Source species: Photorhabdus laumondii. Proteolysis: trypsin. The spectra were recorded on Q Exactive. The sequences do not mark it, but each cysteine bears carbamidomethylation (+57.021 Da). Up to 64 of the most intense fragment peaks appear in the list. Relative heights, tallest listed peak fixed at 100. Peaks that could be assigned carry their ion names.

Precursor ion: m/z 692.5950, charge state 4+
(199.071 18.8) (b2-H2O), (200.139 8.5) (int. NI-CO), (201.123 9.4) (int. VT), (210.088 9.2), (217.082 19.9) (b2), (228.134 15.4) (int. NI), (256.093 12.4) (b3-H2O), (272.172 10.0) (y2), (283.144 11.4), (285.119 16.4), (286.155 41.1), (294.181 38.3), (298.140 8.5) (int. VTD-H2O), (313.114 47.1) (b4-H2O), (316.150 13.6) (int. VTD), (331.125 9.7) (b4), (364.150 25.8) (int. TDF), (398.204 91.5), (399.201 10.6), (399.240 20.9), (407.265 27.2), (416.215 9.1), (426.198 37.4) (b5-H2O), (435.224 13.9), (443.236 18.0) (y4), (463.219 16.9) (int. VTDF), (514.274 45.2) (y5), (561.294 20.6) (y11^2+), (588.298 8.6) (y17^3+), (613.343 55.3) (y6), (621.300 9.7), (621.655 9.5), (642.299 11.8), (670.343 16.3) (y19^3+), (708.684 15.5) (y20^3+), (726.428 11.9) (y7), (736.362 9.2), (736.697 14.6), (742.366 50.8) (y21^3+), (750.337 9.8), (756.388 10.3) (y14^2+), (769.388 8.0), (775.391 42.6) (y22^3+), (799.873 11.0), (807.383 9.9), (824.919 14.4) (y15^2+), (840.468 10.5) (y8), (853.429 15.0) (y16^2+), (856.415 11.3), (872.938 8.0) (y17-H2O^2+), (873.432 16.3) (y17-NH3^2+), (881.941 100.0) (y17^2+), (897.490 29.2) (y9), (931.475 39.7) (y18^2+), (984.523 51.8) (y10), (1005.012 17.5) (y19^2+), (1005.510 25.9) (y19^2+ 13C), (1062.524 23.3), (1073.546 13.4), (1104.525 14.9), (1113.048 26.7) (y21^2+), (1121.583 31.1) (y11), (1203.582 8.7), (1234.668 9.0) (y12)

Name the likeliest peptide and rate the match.
ESGGIVTDFVGGHNYIHSGNIVAGNPR 99%

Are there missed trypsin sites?
No missed cleavages.

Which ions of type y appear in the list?
y2, y4, y5, y6, y7, y8, y9, y10, y11, y12, y14, y15, y16, y17, y18, y19, y20, y21 and y22.